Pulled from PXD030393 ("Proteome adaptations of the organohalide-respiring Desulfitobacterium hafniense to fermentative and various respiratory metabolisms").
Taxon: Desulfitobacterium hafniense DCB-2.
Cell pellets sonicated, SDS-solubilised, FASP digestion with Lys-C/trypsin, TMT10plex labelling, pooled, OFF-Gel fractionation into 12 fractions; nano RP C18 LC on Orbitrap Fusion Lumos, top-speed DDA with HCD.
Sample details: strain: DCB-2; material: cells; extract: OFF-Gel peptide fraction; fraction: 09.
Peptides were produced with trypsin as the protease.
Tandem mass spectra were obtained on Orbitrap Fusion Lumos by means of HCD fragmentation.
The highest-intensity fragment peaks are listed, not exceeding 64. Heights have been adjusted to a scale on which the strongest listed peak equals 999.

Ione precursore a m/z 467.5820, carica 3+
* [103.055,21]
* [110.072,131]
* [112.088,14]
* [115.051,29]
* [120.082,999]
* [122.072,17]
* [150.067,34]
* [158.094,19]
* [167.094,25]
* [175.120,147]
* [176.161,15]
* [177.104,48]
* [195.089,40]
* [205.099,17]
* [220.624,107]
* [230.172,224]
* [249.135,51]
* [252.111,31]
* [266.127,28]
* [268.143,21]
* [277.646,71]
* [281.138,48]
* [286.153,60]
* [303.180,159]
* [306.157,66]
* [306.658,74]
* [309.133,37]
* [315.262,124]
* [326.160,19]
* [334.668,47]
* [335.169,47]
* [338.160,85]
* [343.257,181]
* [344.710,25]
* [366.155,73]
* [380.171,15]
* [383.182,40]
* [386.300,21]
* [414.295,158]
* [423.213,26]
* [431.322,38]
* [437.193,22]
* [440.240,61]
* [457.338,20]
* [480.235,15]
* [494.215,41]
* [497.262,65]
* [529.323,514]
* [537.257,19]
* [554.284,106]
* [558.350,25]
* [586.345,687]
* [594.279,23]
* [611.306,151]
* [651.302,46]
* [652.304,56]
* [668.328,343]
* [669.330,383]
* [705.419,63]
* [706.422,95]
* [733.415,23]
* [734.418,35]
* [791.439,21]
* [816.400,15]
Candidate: (tmt)-IADGFGGGGHQR
Est. probability: 99%
Modified residues: a TMT 6/10/11-plex tag on the N-terminus
Chemical formula: C57[13C]4H94N19[15N]O18
Calculated mass: 1399.7160 Da
Backbone bonds with an ion: 11 of 11
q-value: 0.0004
Observed mass: 1399.724 Da
Stretches of unproven order: none
Explained peaks: imm H 110.072, imm R-NH3 112.088, int. GG 115.051, imm F 120.082, y1-NH3 158.094, int. GH-CO 167.094, y1 175.120, int. GF-CO 177.104, int. GH 195.089, int. GF 205.099, y3 2+ 220.624, cleaved tag 230.172, y4 2+ 249.135, int. GGH 252.111, int. HQ 266.127, y5 2+ 277.646, y2-NH3 286.153, y2 303.180, y6 2+ 306.157, int. GGGH 309.133, a1 315.262, y7 2+ 334.668, b1 343.257, int. GGHQ 380.171, a2 386.300, b2 414.295, y3-NH3 423.213, y3 440.240, y4-NH3 480.235, y4 497.262, b3 529.323, y5-NH3 537.257, y5 554.284, a4 558.350, b4 586.345, y6-NH3 594.279, y6 611.306, y7-NH3 651.302, y7 668.328, a5 705.419, b5 733.415